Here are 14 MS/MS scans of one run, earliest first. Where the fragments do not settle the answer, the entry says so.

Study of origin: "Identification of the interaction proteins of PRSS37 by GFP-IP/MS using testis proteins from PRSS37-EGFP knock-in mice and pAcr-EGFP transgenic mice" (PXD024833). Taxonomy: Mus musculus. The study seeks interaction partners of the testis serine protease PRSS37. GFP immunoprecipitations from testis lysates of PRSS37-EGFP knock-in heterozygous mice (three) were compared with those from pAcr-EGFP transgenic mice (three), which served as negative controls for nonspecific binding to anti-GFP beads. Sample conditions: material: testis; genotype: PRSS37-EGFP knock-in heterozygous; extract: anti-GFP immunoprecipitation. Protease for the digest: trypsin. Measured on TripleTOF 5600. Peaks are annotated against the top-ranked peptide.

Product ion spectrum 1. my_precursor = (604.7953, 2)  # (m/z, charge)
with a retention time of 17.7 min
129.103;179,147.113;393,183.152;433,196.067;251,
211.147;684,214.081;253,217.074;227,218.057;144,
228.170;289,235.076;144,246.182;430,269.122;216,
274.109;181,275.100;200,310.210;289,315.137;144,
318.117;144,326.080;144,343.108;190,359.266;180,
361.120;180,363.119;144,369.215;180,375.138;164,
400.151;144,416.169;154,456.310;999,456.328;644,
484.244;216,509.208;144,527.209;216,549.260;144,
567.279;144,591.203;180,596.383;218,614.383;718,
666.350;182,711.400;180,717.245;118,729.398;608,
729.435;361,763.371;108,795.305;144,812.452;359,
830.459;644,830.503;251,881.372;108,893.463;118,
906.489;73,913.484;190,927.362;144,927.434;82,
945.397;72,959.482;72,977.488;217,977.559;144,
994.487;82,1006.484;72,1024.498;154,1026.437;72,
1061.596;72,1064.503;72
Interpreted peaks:
mz,ion
129.10,y1-18
147.11,y1
214.08,b3-18
228.17,y2-18
246.18,y2
310.21,PLV internal
359.27,y3
361.12,b4-18
369.22,GTPL internal
456.31,y4
567.28,y11-18^2+
596.38,y6-18
614.38,y6
711.40,y7-18
812.45,y8-18
830.46,y8
945.40,b10-18
959.48,y9-18
977.49,y9
Candidate peptides:
  GSSM(ox)TDGTPLVK 0.99
Molecular formula: C49H85N13O20S; Precursor error: +0.5 ppm; Explained intensity: 42%

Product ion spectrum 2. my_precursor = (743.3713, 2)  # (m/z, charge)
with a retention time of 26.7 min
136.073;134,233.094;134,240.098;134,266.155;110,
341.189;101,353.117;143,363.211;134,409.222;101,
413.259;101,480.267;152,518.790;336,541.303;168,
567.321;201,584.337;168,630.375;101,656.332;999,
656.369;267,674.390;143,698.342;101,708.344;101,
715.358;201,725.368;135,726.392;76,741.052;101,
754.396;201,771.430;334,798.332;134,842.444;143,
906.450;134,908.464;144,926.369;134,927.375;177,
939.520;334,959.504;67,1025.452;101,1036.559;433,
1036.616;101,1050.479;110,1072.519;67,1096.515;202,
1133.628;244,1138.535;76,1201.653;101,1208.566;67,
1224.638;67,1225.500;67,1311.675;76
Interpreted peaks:
mz,ion
353.12,b2
480.27,y4
518.79,y10^2+
567.32,y11^2+
754.40,y7-17
771.43,y7
939.52,y9
1133.63,y11
Candidate peptides:
  (ac)-M(ox)YPPPAPPPAPHR 0.90
Molecular formula: C69H100N18O17S; Precursor error: +3.1 ppm; Explained intensity: 25%

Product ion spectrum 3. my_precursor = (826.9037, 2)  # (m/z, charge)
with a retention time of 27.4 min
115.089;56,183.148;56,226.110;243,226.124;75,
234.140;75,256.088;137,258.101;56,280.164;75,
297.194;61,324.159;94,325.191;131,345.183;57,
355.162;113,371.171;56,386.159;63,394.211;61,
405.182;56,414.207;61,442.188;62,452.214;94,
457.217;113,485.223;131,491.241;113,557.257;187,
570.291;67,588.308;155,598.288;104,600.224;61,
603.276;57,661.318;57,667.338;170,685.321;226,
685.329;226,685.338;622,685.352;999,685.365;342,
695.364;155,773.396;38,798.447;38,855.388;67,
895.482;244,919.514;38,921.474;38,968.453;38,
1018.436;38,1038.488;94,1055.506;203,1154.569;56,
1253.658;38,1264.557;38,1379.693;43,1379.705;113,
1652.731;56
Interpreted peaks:
mz,ion
234.14,y2
345.18,y3-17
355.16,PEQ internal
371.17,C(cam)PI internal
452.21,PPEQ internal
491.24,y4
570.29,y5-18
588.31,y5
598.29,b6
667.34,y6-18
685.35,y6
798.45,y7
895.48,y8
968.45,b9
1038.49,y9-17
1055.51,y9
1154.57,y10
1379.69,y12
Candidate peptides:
  DSAPQVC(cam)PIPPEQSK 0.99
Molecular formula: C70H113N19O25S; Precursor error: +3.2 ppm; Explained intensity: 41%

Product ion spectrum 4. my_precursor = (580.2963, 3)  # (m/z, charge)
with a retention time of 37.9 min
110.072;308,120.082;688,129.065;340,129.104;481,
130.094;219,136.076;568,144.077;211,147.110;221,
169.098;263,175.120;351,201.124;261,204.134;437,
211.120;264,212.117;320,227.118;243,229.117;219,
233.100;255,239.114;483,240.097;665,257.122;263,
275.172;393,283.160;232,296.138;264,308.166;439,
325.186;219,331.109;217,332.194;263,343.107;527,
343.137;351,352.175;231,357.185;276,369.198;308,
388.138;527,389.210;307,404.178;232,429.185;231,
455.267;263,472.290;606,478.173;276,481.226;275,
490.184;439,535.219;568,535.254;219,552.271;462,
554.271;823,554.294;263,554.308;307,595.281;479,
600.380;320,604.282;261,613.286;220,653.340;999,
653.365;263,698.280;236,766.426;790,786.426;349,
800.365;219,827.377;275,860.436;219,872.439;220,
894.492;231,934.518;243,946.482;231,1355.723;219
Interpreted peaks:
mz,ion
110.07,H immonium
175.12,y1
239.11,b2-18
240.10,b2-17
257.12,b2
352.18,y3-17
369.20,y3
554.27,y5
595.28,b5-18
613.29,b5
653.34,y6
766.43,y7
827.38,b7-18
894.49,y8
Candidate peptides:
  QQIENMTQLVGQHGR 0.99
Molecular formula: C71H119N25O24S; Precursor error: +5.2 ppm; Explained intensity: 29%

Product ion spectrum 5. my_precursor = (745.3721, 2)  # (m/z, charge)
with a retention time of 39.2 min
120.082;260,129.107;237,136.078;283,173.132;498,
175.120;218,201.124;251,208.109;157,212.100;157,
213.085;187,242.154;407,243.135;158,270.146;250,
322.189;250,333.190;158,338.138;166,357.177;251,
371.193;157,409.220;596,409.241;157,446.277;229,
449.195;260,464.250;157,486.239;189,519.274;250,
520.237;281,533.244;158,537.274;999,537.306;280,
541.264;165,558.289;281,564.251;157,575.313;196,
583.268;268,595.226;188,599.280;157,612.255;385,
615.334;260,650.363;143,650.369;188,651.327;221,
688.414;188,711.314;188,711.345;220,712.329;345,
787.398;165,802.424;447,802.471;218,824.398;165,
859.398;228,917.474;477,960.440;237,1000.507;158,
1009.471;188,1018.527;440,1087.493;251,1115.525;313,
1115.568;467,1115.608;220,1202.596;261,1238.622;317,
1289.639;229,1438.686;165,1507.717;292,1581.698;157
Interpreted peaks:
mz,ion
173.13,a2
175.12,y1
201.12,b2
270.15,b3-18
333.19,y3
357.18,b4-18
446.28,y4
541.26,PTDNL internal
558.29,y10^2+
575.31,y5
917.47,y8
1000.51,y9-18
1018.53,y9
1115.57,y10
1202.60,y11
1289.64,y12
Candidate peptides:
  SLSSPTDNLELSAR 0.99
Molecular formula: C61H104N18O25; Precursor error: -8.3 ppm; Explained intensity: 27%

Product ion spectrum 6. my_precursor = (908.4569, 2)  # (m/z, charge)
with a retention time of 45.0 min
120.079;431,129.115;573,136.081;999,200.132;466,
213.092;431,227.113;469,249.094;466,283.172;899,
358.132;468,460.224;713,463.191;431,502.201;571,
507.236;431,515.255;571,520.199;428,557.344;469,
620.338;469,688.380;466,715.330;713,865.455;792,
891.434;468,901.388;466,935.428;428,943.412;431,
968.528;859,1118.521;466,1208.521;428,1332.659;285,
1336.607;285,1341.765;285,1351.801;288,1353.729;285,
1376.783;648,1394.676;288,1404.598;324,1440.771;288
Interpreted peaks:
mz,ion
120.08,F immonium
213.09,b2
463.19,b4
502.20,b5-18
520.20,b5
557.34,y5-64
935.43,b9
968.53,y8
1353.73,y12
1394.68,b13
1440.77,y13
Candidate peptides:
  DPYSGNTISLFQAM(ox)KK 0.90
Molecular formula: C80H126N20O26S; Precursor error: +6.6 ppm; Explained intensity: 28%

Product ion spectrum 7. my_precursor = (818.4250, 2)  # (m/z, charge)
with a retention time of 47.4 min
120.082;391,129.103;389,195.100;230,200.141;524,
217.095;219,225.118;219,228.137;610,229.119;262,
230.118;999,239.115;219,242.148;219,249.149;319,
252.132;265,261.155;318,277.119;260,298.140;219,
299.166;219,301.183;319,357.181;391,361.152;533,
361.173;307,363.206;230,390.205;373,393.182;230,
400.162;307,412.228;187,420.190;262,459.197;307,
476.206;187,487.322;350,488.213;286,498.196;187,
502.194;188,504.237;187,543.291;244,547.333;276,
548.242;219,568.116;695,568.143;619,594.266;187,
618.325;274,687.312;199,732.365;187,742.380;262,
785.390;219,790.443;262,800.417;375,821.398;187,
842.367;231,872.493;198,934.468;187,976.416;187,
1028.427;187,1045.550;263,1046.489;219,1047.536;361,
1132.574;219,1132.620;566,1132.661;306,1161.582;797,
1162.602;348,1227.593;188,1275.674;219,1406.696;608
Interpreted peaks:
mz,ion
129.10,y1-18
200.14,a2
228.14,b2
261.16,y2
357.18,b3
487.32,y4
1132.62,y10
Candidate peptides:
  NIEM(ox)PTNYGILINK 0.90
Molecular formula: C72H118N18O23S; Precursor error: +1.0 ppm; Explained intensity: 16%

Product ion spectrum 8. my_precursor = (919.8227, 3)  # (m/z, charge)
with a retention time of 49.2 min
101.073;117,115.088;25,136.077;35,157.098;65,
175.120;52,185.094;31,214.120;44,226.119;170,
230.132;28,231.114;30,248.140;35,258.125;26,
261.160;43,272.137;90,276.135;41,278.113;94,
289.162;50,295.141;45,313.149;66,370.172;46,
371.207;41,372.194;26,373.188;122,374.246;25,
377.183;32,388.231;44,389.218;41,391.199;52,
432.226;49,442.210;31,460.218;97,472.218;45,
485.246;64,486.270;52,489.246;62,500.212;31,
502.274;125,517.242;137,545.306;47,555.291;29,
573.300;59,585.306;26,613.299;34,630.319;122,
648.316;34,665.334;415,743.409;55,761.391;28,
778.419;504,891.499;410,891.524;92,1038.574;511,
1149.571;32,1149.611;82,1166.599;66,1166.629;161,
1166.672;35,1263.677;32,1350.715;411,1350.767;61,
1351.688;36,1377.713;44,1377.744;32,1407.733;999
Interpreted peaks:
mz,ion
101.07,a2
136.08,Y immonium
175.12,y1
248.14,b5-17^2+
391.20,YGLG internal
545.31,y10^2+
891.50,b19^2+
1263.68,y12
1350.72,y13
1350.77,b14
1407.73,y14
Candidate peptides:
  GAQVRLSSARPGGLGSSSLYGLGASRPR 0.60
  something else 0.40

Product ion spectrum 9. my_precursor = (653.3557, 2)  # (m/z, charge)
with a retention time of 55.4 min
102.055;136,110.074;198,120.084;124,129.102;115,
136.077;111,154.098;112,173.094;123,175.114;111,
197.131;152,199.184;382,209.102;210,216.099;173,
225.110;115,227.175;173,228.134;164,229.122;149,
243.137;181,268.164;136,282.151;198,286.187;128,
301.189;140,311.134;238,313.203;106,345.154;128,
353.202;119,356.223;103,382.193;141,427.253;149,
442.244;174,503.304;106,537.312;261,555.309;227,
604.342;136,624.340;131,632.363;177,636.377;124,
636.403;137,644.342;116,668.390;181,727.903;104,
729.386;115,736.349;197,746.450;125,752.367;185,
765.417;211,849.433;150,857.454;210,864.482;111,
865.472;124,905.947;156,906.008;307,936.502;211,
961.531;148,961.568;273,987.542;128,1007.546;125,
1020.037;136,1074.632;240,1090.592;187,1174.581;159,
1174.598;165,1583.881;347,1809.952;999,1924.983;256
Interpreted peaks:
mz,ion
120.08,F immonium
129.10,y1-18
537.31,b6-17
644.34,precursor-18^2+
752.37,y7
865.47,y8
936.50,y9
1007.55,y10
Candidate peptides:
  QAVAALC(cam)ALGGFK 0.90
Molecular formula: C58H96N16O16S; Precursor error: +4.4 ppm; Explained intensity: 11%

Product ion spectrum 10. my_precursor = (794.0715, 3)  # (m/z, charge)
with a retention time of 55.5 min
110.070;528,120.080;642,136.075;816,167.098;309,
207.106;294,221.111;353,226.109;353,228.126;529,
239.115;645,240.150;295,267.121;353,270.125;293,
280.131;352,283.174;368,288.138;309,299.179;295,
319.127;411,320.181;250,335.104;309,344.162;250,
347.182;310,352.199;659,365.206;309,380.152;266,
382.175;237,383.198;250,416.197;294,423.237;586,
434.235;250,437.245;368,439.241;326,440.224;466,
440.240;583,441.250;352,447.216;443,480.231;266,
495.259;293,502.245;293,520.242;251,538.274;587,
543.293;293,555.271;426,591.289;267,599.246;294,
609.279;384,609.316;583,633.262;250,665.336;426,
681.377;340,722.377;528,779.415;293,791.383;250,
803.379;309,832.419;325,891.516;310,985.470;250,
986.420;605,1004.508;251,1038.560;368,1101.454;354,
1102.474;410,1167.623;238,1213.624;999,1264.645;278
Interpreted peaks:
mz,ion
110.07,H immonium
136.08,Y immonium
239.12,b2
352.20,b3
423.24,b4
440.24,y3
502.25,y8^2+
520.24,b5-18
555.27,y4
591.29,b6-18
722.38,b7
779.42,y14^2+
985.47,y8-18
1167.62,b12
1213.62,y10
1264.65,b13
Candidate peptides:
  THLADAITTSGVPLATLYDHQR 0.90
Molecular formula: C104H166N30O34; Precursor error: -10.7 ppm; Explained intensity: 31%

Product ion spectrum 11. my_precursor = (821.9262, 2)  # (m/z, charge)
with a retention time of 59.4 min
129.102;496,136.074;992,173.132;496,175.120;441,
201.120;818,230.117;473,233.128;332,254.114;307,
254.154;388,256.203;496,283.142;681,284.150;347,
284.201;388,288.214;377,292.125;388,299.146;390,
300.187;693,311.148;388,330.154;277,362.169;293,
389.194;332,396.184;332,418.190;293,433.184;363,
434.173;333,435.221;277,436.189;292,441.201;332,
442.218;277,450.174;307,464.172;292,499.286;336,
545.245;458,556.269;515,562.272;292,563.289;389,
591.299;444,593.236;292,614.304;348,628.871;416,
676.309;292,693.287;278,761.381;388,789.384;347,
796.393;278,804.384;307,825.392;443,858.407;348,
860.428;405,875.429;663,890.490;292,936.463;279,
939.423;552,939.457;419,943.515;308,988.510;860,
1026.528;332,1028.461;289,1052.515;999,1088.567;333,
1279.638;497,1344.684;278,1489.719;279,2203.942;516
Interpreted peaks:
mz,ion
136.07,Y immonium
175.12,y1
201.12,b2
300.19,b3
563.29,y4
591.30,b5
761.38,y6-64
825.39,y6
875.43,y7-64
939.42,y7
988.51,y8-64
1052.52,y8
Candidate peptides:
  SLVYQLNFDQM(ox)LR 0.90
Molecular formula: C73H115N19O22S; Precursor error: +11.8 ppm; Explained intensity: 29%

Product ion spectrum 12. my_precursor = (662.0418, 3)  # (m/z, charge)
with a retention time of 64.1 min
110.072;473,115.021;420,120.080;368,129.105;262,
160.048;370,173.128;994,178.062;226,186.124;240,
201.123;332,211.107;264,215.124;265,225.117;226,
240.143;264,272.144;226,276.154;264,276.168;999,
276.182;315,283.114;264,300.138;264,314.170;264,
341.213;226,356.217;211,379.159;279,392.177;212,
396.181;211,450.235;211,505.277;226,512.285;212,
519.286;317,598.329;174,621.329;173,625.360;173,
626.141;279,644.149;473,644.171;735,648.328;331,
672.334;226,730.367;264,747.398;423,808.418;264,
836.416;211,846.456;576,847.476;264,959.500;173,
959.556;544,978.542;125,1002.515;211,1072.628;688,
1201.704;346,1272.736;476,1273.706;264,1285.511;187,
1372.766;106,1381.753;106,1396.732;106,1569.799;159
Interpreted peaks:
mz,ion
173.13,a2
201.12,b2
276.17,y2
314.17,AEL internal
356.22,ELL internal
519.29,y4
648.33,y5
730.37,y6-17
747.40,y6
846.46,y7
959.56,y8
1072.63,y9
1272.74,y11
Candidate peptides:
  SILNANVAELLVVEKDTR 0.99
Molecular formula: C86H150N24O29; Precursor error: +1.8 ppm; Explained intensity: 37%

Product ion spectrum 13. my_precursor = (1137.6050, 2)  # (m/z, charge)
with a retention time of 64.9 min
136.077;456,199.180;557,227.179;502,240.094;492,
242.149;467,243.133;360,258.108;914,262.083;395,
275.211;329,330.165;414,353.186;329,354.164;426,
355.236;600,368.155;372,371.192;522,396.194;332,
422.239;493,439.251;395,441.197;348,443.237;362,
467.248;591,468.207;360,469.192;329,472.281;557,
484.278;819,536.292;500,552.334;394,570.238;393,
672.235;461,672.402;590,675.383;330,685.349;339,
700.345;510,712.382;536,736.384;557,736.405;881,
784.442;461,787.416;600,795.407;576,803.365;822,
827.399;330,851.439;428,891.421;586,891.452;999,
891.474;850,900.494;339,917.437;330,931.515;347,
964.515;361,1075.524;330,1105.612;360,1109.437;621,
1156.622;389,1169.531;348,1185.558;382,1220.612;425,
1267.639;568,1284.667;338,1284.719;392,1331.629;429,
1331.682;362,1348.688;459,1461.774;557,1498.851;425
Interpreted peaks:
mz,ion
199.18,a2
227.18,b2
275.21,y2
330.17,LDT internal
353.19,LQE-18 internal
355.24,b3
371.19,LQE internal
422.24,y3
467.25,b4-17
484.28,b4
536.29,y4
672.40,y6-64
712.38,b6
736.41,y6
851.44,y7
964.52,y8
1075.52,y9-17
1105.61,precursor-64^2+
1220.61,y10
1331.68,y11-17
1348.69,y11
1461.77,y12
Candidate peptides:
  LLQELDTLQQQLDSLNM(ox)KK 0.99
Molecular formula: C97H168N26O34S; Precursor error: +0.8 ppm; Explained intensity: 36%

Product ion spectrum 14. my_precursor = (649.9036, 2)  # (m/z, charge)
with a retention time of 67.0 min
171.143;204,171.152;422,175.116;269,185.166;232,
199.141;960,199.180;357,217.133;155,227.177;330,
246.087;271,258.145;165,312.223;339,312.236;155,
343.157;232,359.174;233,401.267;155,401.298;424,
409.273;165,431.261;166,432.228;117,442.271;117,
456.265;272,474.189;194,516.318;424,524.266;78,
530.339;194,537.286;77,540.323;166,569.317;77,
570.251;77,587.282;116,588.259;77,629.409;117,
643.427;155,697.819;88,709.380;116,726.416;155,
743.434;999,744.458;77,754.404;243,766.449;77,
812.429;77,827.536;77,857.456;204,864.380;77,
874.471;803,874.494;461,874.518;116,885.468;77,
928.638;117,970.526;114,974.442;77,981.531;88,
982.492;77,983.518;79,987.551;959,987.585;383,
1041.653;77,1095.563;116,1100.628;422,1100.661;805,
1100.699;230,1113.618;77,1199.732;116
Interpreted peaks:
mz,ion
171.15,a2
175.12,y1
199.14,b2
246.09,MN internal
312.22,b3
343.16,NID internal
359.17,LMN internal
516.32,y4
629.41,y5
726.42,y6-17
743.43,y6
766.45,b7-17
857.46,y7-17
874.47,y7
970.53,y8-17
987.55,y8
1100.66,y9
1199.73,y10
Candidate peptides:
  VVILMNIDLLR 0.90
Molecular formula: C59H107N15O15S; Precursor error: +10.4 ppm; Explained intensity: 50%